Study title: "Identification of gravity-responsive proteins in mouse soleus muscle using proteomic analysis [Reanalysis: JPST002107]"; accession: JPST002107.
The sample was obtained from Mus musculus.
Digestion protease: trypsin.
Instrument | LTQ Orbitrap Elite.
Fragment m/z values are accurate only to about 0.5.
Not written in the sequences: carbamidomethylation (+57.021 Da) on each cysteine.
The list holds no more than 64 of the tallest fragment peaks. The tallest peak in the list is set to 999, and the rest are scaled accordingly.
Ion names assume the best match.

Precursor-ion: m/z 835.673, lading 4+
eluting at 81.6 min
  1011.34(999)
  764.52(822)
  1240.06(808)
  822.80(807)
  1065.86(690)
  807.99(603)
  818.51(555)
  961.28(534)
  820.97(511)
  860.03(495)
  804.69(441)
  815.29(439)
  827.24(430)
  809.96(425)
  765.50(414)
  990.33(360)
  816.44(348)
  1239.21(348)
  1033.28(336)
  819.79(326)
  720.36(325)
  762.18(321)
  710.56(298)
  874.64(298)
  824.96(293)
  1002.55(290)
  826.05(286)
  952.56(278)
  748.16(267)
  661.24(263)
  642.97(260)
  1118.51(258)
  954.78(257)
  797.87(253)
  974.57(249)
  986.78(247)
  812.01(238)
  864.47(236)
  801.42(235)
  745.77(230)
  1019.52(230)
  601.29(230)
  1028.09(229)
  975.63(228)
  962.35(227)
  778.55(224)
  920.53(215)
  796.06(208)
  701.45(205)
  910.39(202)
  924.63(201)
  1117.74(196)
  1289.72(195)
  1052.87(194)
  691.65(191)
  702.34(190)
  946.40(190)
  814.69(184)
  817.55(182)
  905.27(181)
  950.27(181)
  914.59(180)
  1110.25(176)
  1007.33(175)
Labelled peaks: 601.29 is y5 | 764.52 is y6 +Y | 920.53 is y8 +GV | 961.28 is y17++ | 1117.74 is y20++ +TLV | 720.36 is b6 | 1019.52 is b9 +PDS | 710.56 is b13++ | 1239.21 is b23++ | 765.50 is y6 13C
Proposed peptide: IRAESYPDSSTLVIDVAERDDSGVYNINLK
Estimated confidence: 0.90
PTMs: none; Matched intensity: 17%; Protein: Myosin-binding protein C, slow-type (Mybpc1, A0A571BEN1); Residues: 560-589; Organism: Mus musculus